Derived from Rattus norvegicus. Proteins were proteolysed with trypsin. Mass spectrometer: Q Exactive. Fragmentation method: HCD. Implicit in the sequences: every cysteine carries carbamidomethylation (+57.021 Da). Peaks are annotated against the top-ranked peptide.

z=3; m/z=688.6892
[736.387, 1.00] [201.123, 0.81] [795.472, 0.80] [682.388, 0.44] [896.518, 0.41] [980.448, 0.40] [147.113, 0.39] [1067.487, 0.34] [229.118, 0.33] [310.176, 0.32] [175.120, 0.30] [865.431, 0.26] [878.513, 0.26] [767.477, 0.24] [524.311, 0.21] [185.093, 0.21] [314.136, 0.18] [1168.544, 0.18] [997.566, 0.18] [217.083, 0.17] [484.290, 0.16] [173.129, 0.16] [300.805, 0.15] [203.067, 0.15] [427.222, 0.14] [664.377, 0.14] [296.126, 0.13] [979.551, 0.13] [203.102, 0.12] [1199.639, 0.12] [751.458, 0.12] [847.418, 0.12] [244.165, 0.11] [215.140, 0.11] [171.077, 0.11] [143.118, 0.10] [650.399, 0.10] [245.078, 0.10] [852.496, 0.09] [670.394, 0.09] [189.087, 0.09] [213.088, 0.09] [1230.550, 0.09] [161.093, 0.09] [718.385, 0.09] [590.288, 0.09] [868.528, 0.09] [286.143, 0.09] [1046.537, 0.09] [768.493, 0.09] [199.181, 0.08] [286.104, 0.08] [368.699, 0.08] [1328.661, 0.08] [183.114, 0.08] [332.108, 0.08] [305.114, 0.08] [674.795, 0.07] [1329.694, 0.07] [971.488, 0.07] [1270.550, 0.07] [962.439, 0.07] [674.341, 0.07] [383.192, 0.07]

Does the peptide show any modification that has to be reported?
No reportable modification.

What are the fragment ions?
y1	147.113
y2	310.176
y4	524.311
y6	736.387
y6^2	368.699
y7	865.431
y8	980.448
y9	1067.487
y10	1168.544
b2	229.118
b4	484.290
b6	682.388
b7	795.472
b8	896.518
b9	997.566
b11	1199.639
b12	1328.661
y6-H2O	718.385
y7-H2O	847.418
y8-H2O	962.439
b6-H2O	664.377
b8-H2O	878.513
b9-H2O	979.551
a2	201.123
a7	767.477
a8	868.528
internal-TS-CO	161.093
internal-TS-H2O	171.077
internal-PD-CO	185.093
internal-TS	189.087
internal-SD	203.067
internal-TT	203.102
internal-PD	213.088
internal-TI	215.140
internal-DT	217.083
internal-DE	245.078
internal-PDT-H2O	296.126
internal-PDT	314.136
internal-SDE	332.108

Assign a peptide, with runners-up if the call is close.
DLVRPTITTSDEPDTLYK (99%)

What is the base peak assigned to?
m/z: 736.387 | Ion: y6 | Description: the last 6 residues (PDTLYK), charge 1+